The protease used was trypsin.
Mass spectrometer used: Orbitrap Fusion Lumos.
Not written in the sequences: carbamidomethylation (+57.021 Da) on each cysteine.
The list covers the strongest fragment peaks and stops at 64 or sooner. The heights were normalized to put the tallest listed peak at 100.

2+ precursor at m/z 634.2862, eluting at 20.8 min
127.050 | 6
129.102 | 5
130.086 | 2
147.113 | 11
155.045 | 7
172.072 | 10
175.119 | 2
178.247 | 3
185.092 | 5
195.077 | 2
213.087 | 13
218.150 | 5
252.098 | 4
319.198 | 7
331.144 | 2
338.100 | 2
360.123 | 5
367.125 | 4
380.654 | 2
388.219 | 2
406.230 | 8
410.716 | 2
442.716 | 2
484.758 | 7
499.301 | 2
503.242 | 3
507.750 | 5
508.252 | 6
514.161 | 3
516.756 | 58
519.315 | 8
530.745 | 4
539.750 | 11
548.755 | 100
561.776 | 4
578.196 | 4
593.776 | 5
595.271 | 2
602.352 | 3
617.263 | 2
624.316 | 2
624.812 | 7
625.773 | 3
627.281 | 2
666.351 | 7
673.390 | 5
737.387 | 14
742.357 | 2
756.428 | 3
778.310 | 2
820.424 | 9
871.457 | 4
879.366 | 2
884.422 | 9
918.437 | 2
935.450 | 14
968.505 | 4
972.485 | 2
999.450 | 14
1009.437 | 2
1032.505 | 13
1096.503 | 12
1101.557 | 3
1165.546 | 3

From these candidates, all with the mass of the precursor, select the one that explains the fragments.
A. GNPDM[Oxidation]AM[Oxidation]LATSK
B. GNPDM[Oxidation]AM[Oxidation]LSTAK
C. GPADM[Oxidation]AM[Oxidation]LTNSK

Best fit: B
Counting the matched b and y ions gives 11 for A, 13 for B and 1 for C.

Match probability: 99%
Annotation: {"y1 +K": 147.113, "y2 +A": 218.150, "y3 +T": 319.198, "y4 +S": 406.230, "y5 +L": 519.315, "y6 +M[Oxidation]": 666.351, "y7 +A": 737.387, "y8 +M[Oxidation]": 884.422, "y8++": 442.716, "y9 +D": 999.450, "y10 +P": 1096.503, "y10++": 548.755, "b2 +GN": 172.072, "y1-H2O": 129.102, "y1-NH3": 130.086, "y4-H2O": 388.219, "y6-CH4SO": 602.352, "y7-CH4SO": 673.390, "y8-CH4SO": 820.424, "y8-CH4SO++": 410.716, "y9-CH4SO": 935.450, "y10-CH4SO": 1032.505, "y10-CH4SO++": 516.756, "y10-H2O++": 539.750, "b2-NH3": 155.045, "b3-NH3": 252.098, "b4-NH3": 367.125, "b5-NH3": 514.161, "precursor-NH3++": 625.773, "int(PD-CO)": 185.092, "int(PD)": 213.087, "int(PDM[Oxidation])": 360.123, "int(PDM[Oxidation]AM[Oxidation])": 578.196}